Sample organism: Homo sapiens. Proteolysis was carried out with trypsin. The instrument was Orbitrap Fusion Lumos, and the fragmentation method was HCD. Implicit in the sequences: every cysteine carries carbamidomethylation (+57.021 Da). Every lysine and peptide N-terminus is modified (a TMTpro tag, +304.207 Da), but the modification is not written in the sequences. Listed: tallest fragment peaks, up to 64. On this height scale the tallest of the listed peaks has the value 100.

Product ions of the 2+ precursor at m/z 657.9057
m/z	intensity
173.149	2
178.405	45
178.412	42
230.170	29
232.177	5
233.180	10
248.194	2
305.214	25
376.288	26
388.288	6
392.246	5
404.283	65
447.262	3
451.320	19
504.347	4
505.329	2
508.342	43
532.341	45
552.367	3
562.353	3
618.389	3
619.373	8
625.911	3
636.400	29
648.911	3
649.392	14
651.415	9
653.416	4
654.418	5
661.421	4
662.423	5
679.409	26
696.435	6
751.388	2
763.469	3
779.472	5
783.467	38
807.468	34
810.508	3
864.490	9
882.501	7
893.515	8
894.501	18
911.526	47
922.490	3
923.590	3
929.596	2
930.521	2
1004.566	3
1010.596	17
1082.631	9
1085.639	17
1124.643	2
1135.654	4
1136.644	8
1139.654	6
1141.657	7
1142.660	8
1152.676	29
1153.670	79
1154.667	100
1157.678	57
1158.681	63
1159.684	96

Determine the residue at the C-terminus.
The residue is lysine (K).

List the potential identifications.
* GGLFQGK 90%

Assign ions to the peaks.
305.21  tag ion
451.32  y1
504.35  a3
508.34  y2
532.34  b3
618.39  y3-H2O
619.37  y3-NH3
636.40  y3
649.39  p-NH3++
651.42  a4
679.41  b4
779.47  a5
783.47  y4
807.47  b5
864.49  b6

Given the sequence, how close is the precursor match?
With a calculated m/z of 657.9049, the error comes to +1.2 ppm.

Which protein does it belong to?
Targeting protein for Xklp2 (TPX2, Q9ULW0), residues 52 to 58.

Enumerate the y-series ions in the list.
y1, y2, y3 and y4.

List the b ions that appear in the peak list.
b3, b4, b5 and b6.